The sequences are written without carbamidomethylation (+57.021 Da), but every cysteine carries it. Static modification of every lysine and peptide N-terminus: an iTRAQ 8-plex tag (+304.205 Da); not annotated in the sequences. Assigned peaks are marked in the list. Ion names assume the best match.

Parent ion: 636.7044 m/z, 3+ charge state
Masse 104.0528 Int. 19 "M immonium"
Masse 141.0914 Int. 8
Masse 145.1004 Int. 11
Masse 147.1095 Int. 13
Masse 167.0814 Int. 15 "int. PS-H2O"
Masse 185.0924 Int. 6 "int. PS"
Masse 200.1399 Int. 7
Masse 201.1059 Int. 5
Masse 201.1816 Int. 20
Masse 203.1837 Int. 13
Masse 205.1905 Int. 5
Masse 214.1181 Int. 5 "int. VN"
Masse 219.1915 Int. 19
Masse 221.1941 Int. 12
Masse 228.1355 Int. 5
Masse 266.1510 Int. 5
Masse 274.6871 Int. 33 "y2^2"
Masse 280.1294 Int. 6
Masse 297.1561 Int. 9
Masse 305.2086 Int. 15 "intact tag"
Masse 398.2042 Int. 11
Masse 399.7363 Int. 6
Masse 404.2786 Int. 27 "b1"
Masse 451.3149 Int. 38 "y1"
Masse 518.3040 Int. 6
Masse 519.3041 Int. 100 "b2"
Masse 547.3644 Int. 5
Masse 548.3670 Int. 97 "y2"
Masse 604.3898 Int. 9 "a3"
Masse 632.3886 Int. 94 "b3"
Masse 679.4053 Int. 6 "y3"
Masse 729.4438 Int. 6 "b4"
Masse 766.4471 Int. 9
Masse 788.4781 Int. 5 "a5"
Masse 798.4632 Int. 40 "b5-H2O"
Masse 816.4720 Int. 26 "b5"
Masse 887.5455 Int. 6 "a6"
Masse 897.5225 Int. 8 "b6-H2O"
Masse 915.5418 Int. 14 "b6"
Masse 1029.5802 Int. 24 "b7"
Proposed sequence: VDLPSVNLSMPK (confident, 99%)
Formula: C71[13C]14H146N20[15N]2O24S
Explained intensity: 77%
Protein's organism: Capra hircus

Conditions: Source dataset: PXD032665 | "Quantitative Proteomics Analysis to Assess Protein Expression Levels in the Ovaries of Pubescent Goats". The specimen is from Capra hircus. Recorded for this sample: strain: Anhui white goat; material: ovary; itraq mix: prepubertal and pubertal ovaries. Proteolytic enzyme: trypsin. Instrument for these spectra: Q Exactive HF.